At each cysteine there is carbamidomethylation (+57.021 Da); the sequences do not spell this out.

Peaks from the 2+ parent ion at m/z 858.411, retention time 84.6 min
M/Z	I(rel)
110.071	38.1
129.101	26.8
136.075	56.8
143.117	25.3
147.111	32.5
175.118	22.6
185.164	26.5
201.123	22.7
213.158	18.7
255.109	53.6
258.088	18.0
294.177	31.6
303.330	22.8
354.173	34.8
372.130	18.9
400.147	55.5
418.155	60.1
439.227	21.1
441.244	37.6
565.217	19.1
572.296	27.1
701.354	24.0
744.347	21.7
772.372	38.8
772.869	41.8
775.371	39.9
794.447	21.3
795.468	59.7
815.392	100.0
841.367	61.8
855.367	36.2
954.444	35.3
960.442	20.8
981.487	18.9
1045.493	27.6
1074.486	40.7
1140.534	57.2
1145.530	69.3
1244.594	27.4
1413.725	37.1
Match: VAGDEVANCVYVYTR
Match confidence: 99%
Modifications: only the fixed ones | Formula: C74H114N20O25S | Calculated monoisotopic mass: 1714.7985 Da | Intensity explained: 21% | Bond coverage: 7 of 14 | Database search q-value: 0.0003 | Precursor neutral mass: 1714.807 Da | Order taken from the database: V1-E5, C9-V10, Y11-V12, Y13-T14
Ion assignments: 136.075 immonium Y; 143.117 a2; 175.118 y1; 439.227 y3; 701.354 y5; 960.442 y7; 1074.486 y8; 1145.530 y9; 1244.594 y10

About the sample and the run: Cleaved with trypsin. MS/MS fragmentation: HCD.